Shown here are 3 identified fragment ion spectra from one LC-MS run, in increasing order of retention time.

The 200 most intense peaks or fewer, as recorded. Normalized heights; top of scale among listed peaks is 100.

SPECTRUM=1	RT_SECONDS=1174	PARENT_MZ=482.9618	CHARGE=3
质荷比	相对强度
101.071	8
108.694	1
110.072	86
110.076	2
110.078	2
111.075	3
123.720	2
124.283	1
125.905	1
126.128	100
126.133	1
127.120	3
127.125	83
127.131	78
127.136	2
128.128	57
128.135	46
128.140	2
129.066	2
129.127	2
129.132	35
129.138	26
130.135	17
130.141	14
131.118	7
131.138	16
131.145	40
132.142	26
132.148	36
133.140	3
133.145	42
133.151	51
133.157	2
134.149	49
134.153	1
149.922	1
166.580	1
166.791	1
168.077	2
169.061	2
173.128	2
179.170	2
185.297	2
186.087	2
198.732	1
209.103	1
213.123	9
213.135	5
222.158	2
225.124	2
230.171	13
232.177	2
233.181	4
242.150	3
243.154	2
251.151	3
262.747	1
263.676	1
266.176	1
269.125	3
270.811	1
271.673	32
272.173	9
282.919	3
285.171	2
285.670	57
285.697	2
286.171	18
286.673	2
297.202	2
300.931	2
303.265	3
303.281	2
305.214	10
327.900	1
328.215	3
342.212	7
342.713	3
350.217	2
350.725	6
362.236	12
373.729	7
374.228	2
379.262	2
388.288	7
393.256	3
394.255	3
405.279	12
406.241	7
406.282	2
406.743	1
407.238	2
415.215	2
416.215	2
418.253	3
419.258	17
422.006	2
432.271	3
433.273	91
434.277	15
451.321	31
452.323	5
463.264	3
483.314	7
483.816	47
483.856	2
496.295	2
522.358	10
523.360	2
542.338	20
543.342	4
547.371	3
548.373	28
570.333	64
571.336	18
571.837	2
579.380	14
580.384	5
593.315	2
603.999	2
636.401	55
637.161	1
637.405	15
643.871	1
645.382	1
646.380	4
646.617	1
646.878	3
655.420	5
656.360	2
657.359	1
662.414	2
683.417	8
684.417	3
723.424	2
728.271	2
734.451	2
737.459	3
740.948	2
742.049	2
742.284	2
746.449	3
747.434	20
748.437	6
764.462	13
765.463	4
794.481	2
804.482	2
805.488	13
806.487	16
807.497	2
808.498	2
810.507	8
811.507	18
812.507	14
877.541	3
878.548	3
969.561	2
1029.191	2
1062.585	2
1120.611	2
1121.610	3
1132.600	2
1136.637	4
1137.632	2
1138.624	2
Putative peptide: (+304.21)-GAHLQGGAK(+304.21)
Confidence: very strong
Source protein: Glyceraldehyde-3-phosphate dehydrogenase (GAPDH, P04406)
Labelled peaks: 451.321 y1+, 522.358 y2+, 579.380 y3+, 636.401 y4+, 764.462 y5+, 877.541 y6+, 362.236 b1+, 433.273 b2+, 570.333 b3+, 285.670 b3++, 683.417 b4+, 342.212 b4++, 406.241 b5++, 463.264 b7++, 747.434 y5-NH3+, 405.279 a2+, 542.338 a3+, 655.420 a4+, 129.066 GA internal, 186.087 QG internal, 209.103 AH internal, 242.150 LQ internal, 251.151 HL internal, 101.071 imm(Q), 110.072 imm(H), 305.214 tag ion, 126.128 tag reporter, 126.133 tag reporter, 127.120 tag reporter, 127.125 tag reporter, 127.131 tag reporter, 127.136 tag reporter, 128.128 tag reporter, 128.135 tag reporter, 128.140 tag reporter, 129.127 tag reporter, 129.132 tag reporter, 129.138 tag reporter, 130.135 tag reporter, 130.141 tag reporter, 131.138 tag reporter, 131.145 tag reporter, 132.142 tag reporter, 132.148 tag reporter, 133.140 tag reporter, 133.145 tag reporter, 133.151 tag reporter, 133.157 tag reporter, 134.149 tag reporter, 134.153 tag reporter, 111.075 imm(H) 13C, 286.171 b3++ 13C, 286.673 b3++ 13C2, 342.713 b4++ 13C, 406.282 a2+ 13C, 406.743 b5++ 13C, 434.277 b2+ 13C, 452.323 y1+ 13C, 523.360 y2+ 13C, 543.342 a3+ 13C, 571.336 b3+ 13C, 580.384 y3+ 13C, 637.405 y4+ 13C, 684.417 b4+ 13C, 748.437 y5-NH3+ 13C, 765.463 y5+ 13C, 878.548 y6+ 13C

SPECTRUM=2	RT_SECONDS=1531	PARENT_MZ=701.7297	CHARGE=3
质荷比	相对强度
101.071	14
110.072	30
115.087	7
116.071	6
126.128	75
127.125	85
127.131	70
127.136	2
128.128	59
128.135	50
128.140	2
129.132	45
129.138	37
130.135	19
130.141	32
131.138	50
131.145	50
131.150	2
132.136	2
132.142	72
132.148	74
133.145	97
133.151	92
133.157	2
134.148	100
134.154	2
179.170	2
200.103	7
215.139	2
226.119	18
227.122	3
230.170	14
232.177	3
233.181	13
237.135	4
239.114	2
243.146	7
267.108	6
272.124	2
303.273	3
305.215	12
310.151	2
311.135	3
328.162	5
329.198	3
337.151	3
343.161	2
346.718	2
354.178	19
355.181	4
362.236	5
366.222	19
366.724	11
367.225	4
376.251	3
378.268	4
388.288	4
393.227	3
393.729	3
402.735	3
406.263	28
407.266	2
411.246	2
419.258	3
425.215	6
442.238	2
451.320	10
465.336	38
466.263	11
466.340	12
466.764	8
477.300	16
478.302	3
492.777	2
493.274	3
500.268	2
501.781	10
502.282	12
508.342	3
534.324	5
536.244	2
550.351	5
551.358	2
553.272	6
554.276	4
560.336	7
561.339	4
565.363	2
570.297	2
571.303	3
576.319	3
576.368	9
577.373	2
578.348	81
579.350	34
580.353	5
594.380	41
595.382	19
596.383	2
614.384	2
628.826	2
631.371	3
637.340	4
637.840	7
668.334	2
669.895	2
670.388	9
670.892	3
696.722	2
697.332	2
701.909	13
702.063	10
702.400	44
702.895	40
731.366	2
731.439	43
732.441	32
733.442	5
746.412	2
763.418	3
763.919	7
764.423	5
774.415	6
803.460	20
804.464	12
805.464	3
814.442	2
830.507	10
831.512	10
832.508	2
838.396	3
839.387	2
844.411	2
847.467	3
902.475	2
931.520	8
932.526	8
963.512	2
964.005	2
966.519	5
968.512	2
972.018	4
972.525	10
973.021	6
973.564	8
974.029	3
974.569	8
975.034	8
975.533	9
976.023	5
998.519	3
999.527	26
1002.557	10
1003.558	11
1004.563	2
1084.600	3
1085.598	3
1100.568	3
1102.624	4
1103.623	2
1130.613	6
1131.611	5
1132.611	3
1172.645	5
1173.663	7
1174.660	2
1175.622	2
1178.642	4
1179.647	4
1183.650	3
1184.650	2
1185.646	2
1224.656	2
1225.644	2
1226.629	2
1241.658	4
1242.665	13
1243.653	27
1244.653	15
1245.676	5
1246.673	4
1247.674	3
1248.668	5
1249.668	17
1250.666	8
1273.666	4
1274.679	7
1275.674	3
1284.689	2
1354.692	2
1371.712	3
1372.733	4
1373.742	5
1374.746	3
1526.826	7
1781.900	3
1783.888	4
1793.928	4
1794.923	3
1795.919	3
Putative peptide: (+304.21)-TATPQQAQE(+14.02)VHE(+14.02)K(+304.21)
Confidence: strong
Source protein: Triosephosphate isomerase (TPI1, P60174)
Labelled peaks: 451.320 y1+, 594.380 y2+, 731.439 y3+, 366.222 y3++, 830.507 y4+, 973.564 y5+, 763.418 y10++, 406.263 b1+, 477.300 b2+, 578.348 b3+, 803.460 b5+, 931.520 b6+, 1002.557 b7+, 1130.613 b8+, 1273.666 b9+, 1372.733 b10+, 576.368 y2-H2O+, 1084.600 y6-NH3+, 560.336 b3-H2O+, 378.268 a1+, 550.351 a3+, 1102.624 a8+, 1245.676 a9+, 200.103 QA internal, 226.119 PQ internal, 237.135 VH internal, 272.124 QE(+14.02) internal, 328.162 QQA internal, 343.161 AQE(+14.02) internal, 354.178 PQQ internal, 425.215 PQQA internal, 553.272 PQQAQ internal, 101.071 imm(Q), 110.072 imm(H), 305.215 tag ion, 126.128 tag reporter, 127.125 tag reporter, 127.131 tag reporter, 127.136 tag reporter, 128.128 tag reporter, 128.135 tag reporter, 128.140 tag reporter, 129.132 tag reporter, 129.138 tag reporter, 130.135 tag reporter, 130.141 tag reporter, 131.138 tag reporter, 131.145 tag reporter, 131.150 tag reporter, 132.136 tag reporter, 132.142 tag reporter, 132.148 tag reporter, 133.145 tag reporter, 133.151 tag reporter, 133.157 tag reporter, 134.148 tag reporter, 134.154 tag reporter, 227.122 PQ internal 13C, 355.181 PQQ internal 13C, 366.724 y3++ 13C, 367.225 y3++ 13C2, 407.266 b1+ 13C, 478.302 b2+ 13C, 551.358 a3+ 13C, 554.276 PQQAQ internal 13C, 561.339 b3-H2O+ 13C, 577.373 y2-H2O+ 13C, 579.350 b3+ 13C, 580.353 b3+ 13C2, 595.382 y2+ 13C, 596.383 y2+ 13C2, 732.441 y3+ 13C, 733.442 y3+ 13C2, 804.464 b5+ 13C, 805.464 b5+ 13C2, 831.512 y4+ 13C, 832.508 y4+ 13C2, 932.526 b6+ 13C, 974.569 y5+ 13C, 1003.558 b7+ 13C, 1004.563 b7+ 13C2, 1085.598 y6-NH3+ 13C, 1103.623 a8+ 13C, 1131.611 b8+ 13C, 1132.611 b8+ 13C2, 1246.673 a9+ 13C, 1247.674 a9+ 13C2, 1373.742 b10+ 13C, 1374.746 b10+ 13C2

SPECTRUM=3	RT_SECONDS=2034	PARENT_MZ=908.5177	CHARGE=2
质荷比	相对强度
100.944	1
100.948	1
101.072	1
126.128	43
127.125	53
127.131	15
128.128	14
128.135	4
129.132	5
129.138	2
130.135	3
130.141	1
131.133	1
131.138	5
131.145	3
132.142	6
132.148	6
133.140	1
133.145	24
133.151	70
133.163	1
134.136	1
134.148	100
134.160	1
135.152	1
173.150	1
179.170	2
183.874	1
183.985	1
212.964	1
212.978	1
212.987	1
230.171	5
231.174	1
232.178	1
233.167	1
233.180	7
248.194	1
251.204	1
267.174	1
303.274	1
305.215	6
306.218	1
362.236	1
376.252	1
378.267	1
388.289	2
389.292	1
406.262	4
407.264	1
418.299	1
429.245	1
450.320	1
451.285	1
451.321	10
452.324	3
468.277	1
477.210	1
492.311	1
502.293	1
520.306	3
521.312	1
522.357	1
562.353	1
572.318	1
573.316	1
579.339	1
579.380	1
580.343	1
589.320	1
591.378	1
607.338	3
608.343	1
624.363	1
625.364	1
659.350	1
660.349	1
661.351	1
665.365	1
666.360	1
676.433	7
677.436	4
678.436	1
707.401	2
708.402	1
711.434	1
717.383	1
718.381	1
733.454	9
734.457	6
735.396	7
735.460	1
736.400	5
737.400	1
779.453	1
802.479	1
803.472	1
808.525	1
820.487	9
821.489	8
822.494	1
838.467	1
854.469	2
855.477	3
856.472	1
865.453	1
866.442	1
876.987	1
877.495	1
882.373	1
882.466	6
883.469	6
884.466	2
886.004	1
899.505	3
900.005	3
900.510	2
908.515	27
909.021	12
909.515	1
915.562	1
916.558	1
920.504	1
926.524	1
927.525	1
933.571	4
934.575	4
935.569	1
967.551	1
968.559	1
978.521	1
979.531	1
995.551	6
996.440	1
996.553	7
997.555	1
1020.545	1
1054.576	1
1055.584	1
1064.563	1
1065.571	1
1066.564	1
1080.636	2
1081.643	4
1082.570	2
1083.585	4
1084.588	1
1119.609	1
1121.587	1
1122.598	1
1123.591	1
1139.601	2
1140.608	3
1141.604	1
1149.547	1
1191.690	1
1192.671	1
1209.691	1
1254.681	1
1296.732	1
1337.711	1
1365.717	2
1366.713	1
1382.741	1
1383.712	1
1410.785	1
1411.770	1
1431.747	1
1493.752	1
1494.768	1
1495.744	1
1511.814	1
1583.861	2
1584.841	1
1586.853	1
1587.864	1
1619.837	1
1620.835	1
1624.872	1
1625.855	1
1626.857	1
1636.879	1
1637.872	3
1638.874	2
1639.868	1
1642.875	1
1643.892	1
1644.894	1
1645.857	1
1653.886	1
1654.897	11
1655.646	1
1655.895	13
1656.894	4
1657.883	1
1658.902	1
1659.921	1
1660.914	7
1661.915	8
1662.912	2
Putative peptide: (+304.21)-TNSQFLSGPQK(+304.21) at M+1
Confidence: very strong
Source protein: U3 small nucleolar RNA-associated protein 25 homolog (UTP25, Q68CQ4)
Labelled peaks: 451.321 y1+, 579.380 y2+, 676.433 y3+, 733.454 y4+, 820.487 y5+, 933.571 y6+, 1080.636 y7+, 406.262 b1+, 520.306 b2+, 607.338 b3+, 735.396 b4+, 882.466 b5+, 995.551 b6+, 1139.601 b8+, 562.353 y2-NH3+, 802.479 y5-H2O+, 915.562 y6-H2O+, 502.293 b2-H2O+, 717.383 b4-H2O+, 978.521 b6-NH3+, 1064.563 b7-H2O+, 1121.587 b8-H2O+, 378.267 a1+, 492.311 a2+, 579.339 a3+, 707.401 a4+, 854.469 a5+, 967.551 a6+, 899.505 precursor-NH3++, 477.210 NSQF internal, 101.072 imm(Q), 305.215 tag ion, 126.128 tag reporter, 127.125 tag reporter, 127.131 tag reporter, 128.128 tag reporter, 128.135 tag reporter, 129.132 tag reporter, 129.138 tag reporter, 130.135 tag reporter, 130.141 tag reporter, 131.133 tag reporter, 131.138 tag reporter, 131.145 tag reporter, 132.142 tag reporter, 132.148 tag reporter, 133.140 tag reporter, 133.145 tag reporter, 133.151 tag reporter, 134.148 tag reporter, 134.160 tag reporter, 135.152 tag reporter, 306.218 tag ion 13C, 407.264 b1+ 13C, 452.324 y1+ 13C, 521.312 b2+ 13C, 580.343 a3+ 13C, 608.343 b3+ 13C, 677.436 y3+ 13C, 678.436 y3+ 13C2, 708.402 a4+ 13C, 718.381 b4-H2O+ 13C, 734.457 y4+ 13C, 735.460 y4+ 13C2, 736.400 b4+ 13C, 737.400 b4+ 13C2, 821.489 y5+ 13C, 822.494 y5+ 13C2, 855.477 a5+ 13C, 883.469 b5+ 13C, 884.466 b5+ 13C2, 900.005 precursor-NH3++ 13C, 900.510 precursor-NH3++ 13C2, 916.558 y6-H2O+ 13C, 934.575 y6+ 13C, 968.559 a6+ 13C, 979.531 b6-NH3+ 13C, 996.553 b6+ 13C, 997.555 b6+ 13C2, 1065.571 b7-H2O+ 13C, 1081.643 y7+ 13C, 1122.598 b8-H2O+ 13C, 1123.591 b8-H2O+ 13C2, 1140.608 b8+ 13C, 1141.604 b8+ 13C2

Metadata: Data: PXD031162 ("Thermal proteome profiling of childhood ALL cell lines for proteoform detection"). This one is from Homo sapiens. Recorded for this sample: material: cells; health: childhood B cell precursor acute lymphoblastic leukemia; extract: soluble protein after heat treatment; fraction: 57. Proteolysis was carried out with trypsin. Mass spectrometer: Q Exactive HF. Fragmentation method: HCD.